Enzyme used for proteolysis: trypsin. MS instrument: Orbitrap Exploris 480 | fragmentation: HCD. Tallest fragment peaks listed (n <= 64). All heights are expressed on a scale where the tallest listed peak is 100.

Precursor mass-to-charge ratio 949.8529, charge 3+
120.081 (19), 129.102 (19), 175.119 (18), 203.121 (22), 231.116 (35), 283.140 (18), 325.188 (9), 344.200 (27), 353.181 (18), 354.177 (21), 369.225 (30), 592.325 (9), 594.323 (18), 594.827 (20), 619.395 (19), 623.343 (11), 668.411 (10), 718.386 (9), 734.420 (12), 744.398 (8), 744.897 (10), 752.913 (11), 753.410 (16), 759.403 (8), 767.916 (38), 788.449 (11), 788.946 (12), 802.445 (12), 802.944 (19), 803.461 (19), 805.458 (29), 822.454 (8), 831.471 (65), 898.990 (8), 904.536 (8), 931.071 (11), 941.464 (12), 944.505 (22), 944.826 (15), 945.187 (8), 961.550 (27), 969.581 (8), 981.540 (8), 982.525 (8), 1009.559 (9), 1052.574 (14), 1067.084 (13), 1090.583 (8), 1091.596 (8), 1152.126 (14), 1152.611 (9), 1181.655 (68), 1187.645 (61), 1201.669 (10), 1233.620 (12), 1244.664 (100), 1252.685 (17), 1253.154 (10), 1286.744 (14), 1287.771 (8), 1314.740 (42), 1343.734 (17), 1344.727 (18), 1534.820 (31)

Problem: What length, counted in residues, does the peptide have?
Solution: Its length is 27 residues.

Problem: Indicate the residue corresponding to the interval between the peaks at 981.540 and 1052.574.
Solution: Subtraction gives 71.034, which matches the residue mass of alanine (A) (71.037).

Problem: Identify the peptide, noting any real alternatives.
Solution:
#1 MVLMAGLHKAPLNQVGPEGVADFLAIR [99%]

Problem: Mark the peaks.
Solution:
120.08 immonium F
175.12 y1
203.12 a2
231.12 b2
325.19 internal PLN
344.20 b3
594.32 y11++
594.83 y11++ iso1
619.40 y5
623.34 b12-NH3++
734.42 y6
744.40 b14-NH3++
744.90 b14-NH3++ iso1
752.91 b14++
753.41 b14++ iso1
802.45 b15++
802.94 b15++ iso1
805.46 y7
904.54 y8
961.55 y9
981.54 b9
1052.57 b10
1090.58 y10
1187.65 y11
1244.66 y12
1252.69 y24++
1343.73 y13
1344.73 y13 iso1
Likely also present: LRDVFSIPSVSLPGQAPDTTVSVLPPR (3+, m/z 950.19): y3 369.23, y6 668.41, b6 718.39, b7 831.47, y11 1181.66, b12 1314.74, y15 1534.82